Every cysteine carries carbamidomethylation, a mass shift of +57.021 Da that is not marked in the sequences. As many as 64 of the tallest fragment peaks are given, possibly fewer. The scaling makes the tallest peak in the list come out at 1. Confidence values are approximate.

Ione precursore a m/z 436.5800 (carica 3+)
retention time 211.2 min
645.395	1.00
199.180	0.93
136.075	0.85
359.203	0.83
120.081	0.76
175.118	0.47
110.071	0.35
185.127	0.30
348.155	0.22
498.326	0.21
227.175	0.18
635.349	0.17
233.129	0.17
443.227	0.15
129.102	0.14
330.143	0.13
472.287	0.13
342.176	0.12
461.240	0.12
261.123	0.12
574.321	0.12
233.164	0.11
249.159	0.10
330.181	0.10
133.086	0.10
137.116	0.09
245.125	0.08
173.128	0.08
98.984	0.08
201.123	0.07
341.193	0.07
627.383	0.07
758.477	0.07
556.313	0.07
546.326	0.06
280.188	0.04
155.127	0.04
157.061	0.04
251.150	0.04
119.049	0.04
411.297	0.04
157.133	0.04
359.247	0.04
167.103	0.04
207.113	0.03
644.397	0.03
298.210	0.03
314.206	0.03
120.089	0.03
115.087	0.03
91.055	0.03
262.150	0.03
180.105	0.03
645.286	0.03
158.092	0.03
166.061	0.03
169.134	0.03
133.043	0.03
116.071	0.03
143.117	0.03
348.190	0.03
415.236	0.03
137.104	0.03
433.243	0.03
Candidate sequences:
1. PYSLLVYIPSR 90%
Modifications: none
Molecular formula: C63H98N14O16
Calculated monoisotopic mass: 1306.7285 Da
Precursor mass error: -7.9 ppm
Intensity explained: 55%
Bonds covered: 9 of 10
Measured neutral mass: 1306.718 Da
Assignments: {"199.180": "internal-LL-28", "136.075": "imm. Y", "359.203": "y3", "175.118": "y1", "348.155": "b3", "227.175": "internal-LL", "635.349": "y5", "233.129": "a2", "443.227": "b4-18", "330.143": "b3-18", "472.287": "y4", "342.176": "y3-17", "461.240": "b4", "261.123": "b2", "574.321": "b5", "245.125": "y2-17", "173.128": "internal-SL-28", "201.123": "internal-SL", "341.193": "y3-18", "556.313": "b5-18", "546.326": "a5", "314.206": "internal-SLL", "262.150": "y2", "180.105": "y3^2", "158.092": "y1-17", "433.243": "a4"}

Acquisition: The sample was sourced from Homo sapiens. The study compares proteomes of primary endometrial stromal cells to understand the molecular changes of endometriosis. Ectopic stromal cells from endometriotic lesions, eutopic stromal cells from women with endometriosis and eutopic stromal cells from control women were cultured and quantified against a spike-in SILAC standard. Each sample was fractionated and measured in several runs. Sample conditions: material: eutopic endometrial stromal cells; clinical group: control (no endometriosis); method: SILAC spike-in standard, Q Exactive LC-MS/MS. Protein digestion was performed with trypsin. Tandem mass spectra were obtained by HCD.